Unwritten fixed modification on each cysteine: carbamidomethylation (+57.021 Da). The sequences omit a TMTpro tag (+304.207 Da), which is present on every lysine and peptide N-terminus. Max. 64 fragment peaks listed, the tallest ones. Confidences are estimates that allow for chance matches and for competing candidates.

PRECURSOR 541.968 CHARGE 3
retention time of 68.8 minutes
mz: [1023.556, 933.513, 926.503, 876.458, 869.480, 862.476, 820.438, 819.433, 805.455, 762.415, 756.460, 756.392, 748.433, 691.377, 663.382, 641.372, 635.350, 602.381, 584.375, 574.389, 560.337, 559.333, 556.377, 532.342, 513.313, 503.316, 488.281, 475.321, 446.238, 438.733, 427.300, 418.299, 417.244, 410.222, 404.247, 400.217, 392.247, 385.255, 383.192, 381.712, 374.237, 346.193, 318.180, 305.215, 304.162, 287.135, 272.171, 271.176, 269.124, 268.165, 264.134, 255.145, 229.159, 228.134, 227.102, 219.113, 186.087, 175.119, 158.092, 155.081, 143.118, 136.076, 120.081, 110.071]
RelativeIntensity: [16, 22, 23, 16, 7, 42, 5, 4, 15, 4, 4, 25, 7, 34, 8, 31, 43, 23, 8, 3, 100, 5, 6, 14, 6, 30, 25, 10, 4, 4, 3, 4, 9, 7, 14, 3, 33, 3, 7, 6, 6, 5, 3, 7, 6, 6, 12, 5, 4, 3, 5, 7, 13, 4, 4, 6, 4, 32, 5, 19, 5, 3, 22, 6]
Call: SPAMAGGLFAIER
Estimated confidence: very strong, 99%
Calculated monoisotopic mass: 1622.8775 Da
Share of listed intensity explained: 57%
Cleavages seen: 11 of 12
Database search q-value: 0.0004
Protein's organism: Homo sapiens
Annotated peaks:
175.119,y1
304.162,y2
417.244,y3
488.281,y4
635.350,y5
318.180,y5 2+
748.433,y6
805.455,y7
862.476,y8
933.513,y9
392.247,b1
560.337,b3
691.377,b4
762.415,b5
819.433,b6
876.458,b7
158.092,y1-NH3
287.135,y2-NH3
400.217,y3-NH3
532.342,a3
663.382,a4
186.087,AGG internal
219.113,FA internal
228.134,GGL internal
120.081,F immonium
305.215,tag ion

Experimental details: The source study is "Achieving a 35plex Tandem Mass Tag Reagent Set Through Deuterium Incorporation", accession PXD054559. Material from Homo sapiens was analysed. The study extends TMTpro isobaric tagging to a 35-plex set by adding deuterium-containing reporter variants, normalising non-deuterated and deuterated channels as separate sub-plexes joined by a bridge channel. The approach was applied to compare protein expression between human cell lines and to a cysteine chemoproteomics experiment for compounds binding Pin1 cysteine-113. Sample details: material: cells. Digestion enzyme: trypsin. Fragmentation by HCD.